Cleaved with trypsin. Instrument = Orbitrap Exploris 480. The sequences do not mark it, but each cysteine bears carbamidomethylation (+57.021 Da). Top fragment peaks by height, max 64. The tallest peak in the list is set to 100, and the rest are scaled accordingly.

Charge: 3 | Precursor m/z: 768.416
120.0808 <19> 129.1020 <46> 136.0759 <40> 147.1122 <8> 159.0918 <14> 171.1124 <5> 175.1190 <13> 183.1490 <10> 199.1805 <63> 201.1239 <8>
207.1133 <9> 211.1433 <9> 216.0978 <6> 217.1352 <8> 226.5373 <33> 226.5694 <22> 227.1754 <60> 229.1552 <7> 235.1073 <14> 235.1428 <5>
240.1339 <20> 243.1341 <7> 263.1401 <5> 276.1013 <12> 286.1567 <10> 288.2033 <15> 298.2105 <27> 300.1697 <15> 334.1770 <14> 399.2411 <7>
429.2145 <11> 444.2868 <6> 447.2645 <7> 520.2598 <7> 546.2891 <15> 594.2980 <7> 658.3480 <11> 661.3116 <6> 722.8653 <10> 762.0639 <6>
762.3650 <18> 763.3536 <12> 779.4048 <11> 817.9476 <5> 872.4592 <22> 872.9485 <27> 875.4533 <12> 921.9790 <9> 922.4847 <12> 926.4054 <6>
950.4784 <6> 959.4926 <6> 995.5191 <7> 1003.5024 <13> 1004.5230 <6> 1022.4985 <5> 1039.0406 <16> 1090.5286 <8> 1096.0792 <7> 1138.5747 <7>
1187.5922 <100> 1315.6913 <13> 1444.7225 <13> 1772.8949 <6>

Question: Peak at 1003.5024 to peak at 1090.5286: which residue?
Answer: Observed 87.0262, residue mass 87.0320, matched to serine (S).

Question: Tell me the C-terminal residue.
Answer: R (arginine).

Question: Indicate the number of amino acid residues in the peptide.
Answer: It has 19 residues.

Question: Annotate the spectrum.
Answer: 175.12 y1 +R, 288.20 y2 +I, 546.29 y4 +EE, 661.31 y5 +D, 762.37 y6 +T, 875.45 y7 +I, 1003.50 y8 +Q, 1090.53 y9 +S, 1187.59 y10 +P, 594.30 y10^2+, 1315.69 y11 +K, 658.35 y11^2+, 1444.72 y12 +E, 722.87 y12^2+, 779.40 y13^2+ +L, 872.46 y14^2+ +W, 921.98 y15^2+ +V, 1039.04 y17^2+ +AY, 227.18 b2 +LL, 298.21 b3 +A, 399.24 y3-18, 429.21 y7-18^2+, 199.18 a2, 207.11 int. AY-28, 216.10 int. SQ, 235.11 int. AY, 235.14 int. YV-28, 243.13 int. LE, 263.14 int. YV, 286.16 int. VW, 300.17 int. WL, 334.18 int. AYV, 136.08 Imm-Y, 159.09 Imm-W, 922.48 y15^2+ M+1

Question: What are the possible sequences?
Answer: LLAYVWLEKPSQITDEEIR
Probability correct: 0.99
Also possible: none found

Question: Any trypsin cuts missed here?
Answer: No.